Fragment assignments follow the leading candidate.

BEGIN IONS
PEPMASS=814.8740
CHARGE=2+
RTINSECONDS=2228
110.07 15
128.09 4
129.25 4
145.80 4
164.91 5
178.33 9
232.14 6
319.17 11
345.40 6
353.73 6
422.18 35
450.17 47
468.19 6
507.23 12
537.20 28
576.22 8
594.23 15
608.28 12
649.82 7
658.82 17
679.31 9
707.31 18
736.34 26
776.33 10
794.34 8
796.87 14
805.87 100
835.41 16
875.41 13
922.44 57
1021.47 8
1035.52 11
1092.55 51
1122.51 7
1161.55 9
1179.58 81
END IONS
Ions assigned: prec-H2O++ = 805.87, y12 = 1179.58, y9 = 922.44, y11 = 1092.55, b5 = 450.17, a5 = 422.18, b6 = 537.20, y7 = 736.34, b8 = 707.31, y13++ = 658.82, y8 = 835.41, b7 = 594.23, immonium H = 110.07, y5 = 507.23, y6 = 608.28, y3 = 319.17, y10 = 1035.52, b9-H2O = 776.33, a8 = 679.31, b11 = 1021.47, b7-H2O = 576.22, b9 = 794.34, y13-H2O++ = 649.82, b12 = 1122.51, y2 = 232.14
Proposed peptides:
1. (pyro)-QGSGHSGLSVQTGMSGR: 0.99
Mods: cyclisation to pyroglutamate on the N-terminus
Theoretical neutral mass: 1627.7373 Da
Share of listed intensity explained: 88%
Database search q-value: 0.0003

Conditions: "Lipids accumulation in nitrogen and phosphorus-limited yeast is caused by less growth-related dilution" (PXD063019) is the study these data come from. Organisms in this study: Yarrowia lipolytica and Rhodotorula toruloides. Sample conditions: strain: IFO0880; material: cells; method: label-free data-dependent acquisition, Orbitrap Fusion Lumos. Protein cleavage by trypsin. How were the ions fragmented? By HCD.